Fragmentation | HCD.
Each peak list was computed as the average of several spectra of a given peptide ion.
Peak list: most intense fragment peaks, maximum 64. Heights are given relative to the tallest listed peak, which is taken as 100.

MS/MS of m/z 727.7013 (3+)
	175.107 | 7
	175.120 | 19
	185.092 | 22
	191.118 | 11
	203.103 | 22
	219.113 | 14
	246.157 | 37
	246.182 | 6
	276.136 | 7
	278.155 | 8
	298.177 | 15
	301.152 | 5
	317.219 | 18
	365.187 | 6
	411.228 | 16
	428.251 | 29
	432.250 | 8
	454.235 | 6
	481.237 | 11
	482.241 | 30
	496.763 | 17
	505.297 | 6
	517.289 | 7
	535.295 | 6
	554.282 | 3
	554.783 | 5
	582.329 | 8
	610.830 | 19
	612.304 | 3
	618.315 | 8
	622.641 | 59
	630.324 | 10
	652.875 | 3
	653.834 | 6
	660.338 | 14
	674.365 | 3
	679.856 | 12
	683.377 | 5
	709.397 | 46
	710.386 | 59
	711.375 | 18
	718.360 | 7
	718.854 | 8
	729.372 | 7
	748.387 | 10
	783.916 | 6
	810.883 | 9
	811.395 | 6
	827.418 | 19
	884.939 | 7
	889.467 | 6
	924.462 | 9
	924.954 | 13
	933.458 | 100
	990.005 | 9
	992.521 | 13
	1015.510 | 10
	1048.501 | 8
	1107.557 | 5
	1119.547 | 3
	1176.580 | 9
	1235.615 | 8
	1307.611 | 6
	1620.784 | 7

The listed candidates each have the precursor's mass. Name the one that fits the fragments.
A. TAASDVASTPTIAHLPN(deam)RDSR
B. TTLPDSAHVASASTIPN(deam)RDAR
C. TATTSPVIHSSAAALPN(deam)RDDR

B fits best. Totals of matched b and y ions: 2 for A, 14 for B and 3 for C.

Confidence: 0.99
Identified fragments: 175.12 is y1 +R; 246.16 is y2 +A; 517.29 is y4 +RD; 729.37 is y6 +PN(deam); 365.19 is y6++; 630.32 is y12++; 679.86 is y13++ +V; 748.39 is y14++ +H; 783.92 is y15++ +A; 827.42 is y16++ +S; 884.94 is y17++ +D; 933.46 is y18++ +P; 622.64 is y18+++; 990.01 is y19++ +L; 660.34 is y19+++; 203.10 is b2 +TT; 924.46 is y18-H2O++; 924.95 is y18-NH3++; 185.09 is b2-H2O; 298.18 is b3-H2O; 175.11 is a2